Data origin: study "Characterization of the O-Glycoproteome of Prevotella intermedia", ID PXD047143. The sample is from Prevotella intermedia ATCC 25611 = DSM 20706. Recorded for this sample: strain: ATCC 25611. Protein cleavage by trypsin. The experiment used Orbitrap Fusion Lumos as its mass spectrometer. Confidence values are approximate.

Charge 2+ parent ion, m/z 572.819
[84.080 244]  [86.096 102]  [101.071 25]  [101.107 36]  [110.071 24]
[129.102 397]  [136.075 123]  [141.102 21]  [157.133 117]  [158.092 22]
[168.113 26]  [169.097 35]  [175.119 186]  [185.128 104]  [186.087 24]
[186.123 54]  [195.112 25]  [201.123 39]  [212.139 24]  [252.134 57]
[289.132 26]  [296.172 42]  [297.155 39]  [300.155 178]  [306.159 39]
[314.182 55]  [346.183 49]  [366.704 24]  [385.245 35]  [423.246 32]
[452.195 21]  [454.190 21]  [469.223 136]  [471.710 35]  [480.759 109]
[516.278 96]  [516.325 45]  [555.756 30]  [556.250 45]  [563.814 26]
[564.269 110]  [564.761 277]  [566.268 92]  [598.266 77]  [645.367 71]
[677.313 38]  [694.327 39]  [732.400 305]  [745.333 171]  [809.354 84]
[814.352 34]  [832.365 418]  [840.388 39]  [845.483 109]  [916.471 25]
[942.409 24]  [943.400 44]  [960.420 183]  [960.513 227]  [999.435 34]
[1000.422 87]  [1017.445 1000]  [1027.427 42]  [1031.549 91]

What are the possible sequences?
LADLSENVKR - high

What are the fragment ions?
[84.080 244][immonium K-NH3]  [86.096 102][immonium L/I]  [101.071 25][?]  [101.107 36][immonium K]  [110.071 24][?]
[129.102 397][?]  [136.075 123][?]  [141.102 21][?]  [157.133 117][a2]  [158.092 22][y1-NH3]
[168.113 26][?]  [169.097 35][?]  [175.119 186][y1]  [185.128 104][b2]  [186.087 24][?]
[186.123 54][?]  [195.112 25][?]  [201.123 39][?]  [212.139 24][?]  [252.134 57][?]
[289.132 26][?]  [296.172 42][?]  [297.155 39][?]  [300.155 178][b3]  [306.159 39][?]
[314.182 55][y5-H2O^2]  [346.183 49][?]  [366.704 24][y6^2]  [385.245 35][?]  [423.246 32][y7^2]
[452.195 21][?]  [454.190 21][?]  [469.223 136][?]  [471.710 35][?]  [480.759 109][y8^2]
[516.278 96][y9^2]  [516.325 45][y4]  [555.756 30][?]  [556.250 45][?]  [563.814 26][parent-H2O^2]
[564.269 110][?]  [564.761 277][?]  [566.268 92][?]  [598.266 77][?]  [645.367 71][y5]
[677.313 38][?]  [694.327 39][?]  [732.400 305][y6]  [745.333 171][?]  [809.354 84][?]
[814.352 34][?]  [832.365 418][?]  [840.388 39][?]  [845.483 109][y7]  [916.471 25][?]
[942.409 24][?]  [943.400 44][?]  [960.420 183][?]  [960.513 227][y8]  [999.435 34][?]
[1000.422 87][?]  [1017.445 1000][?]  [1027.427 42][?]  [1031.549 91][y9]
Probably mixed in: KGQSFEYMR (2+, m/z 573.27): 186.123 = b2 | 306.159 = y2 | 469.223 = y3 | 598.266 = y4 | 745.333 = y5 | 832.365 = y6 | 840.388 = b7 | 960.420 = y7 | 1017.445 = y8